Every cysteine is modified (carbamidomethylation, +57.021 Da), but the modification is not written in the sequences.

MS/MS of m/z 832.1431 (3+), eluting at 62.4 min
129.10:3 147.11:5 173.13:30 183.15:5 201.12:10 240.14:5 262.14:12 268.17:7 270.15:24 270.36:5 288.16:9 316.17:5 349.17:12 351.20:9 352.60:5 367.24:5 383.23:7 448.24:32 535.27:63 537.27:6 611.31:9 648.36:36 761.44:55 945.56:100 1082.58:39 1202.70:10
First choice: SLSLPIREDAPLGTVIALISVSDK - confident, 99%
PTMs: none
Chemical formula: C111H192N28O36
Error: +0.8 ppm
Matched intensity: 92%
From protein: Protocadherin alpha-4 (PCDHA4, Q9UN74)
Location: 354-377
Stretches of unproven order: S1-L2, L4-A10, P11-L12, G13-V15, I16-A17
Annotation: 129.10 -> y1-H2O; 147.11 -> y1; 173.13 -> a2; 201.12 -> b2; 262.14 -> y2; 268.17 -> internal PLG; 270.15 -> b3-H2O; 288.16 -> b3; 316.17 -> y6-NH3++; 349.17 -> y3; 383.23 -> b4-H2O; 448.24 -> y4; 535.27 -> y5; 611.31 -> internal PIRED; 648.36 -> y6; 761.44 -> y7; 945.56 -> y9; 1082.58 -> b10; 1202.70 -> y12

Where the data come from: Taxon: Homo sapiens. Enzyme used for proteolysis: trypsin. Fragmentation technique: HCD.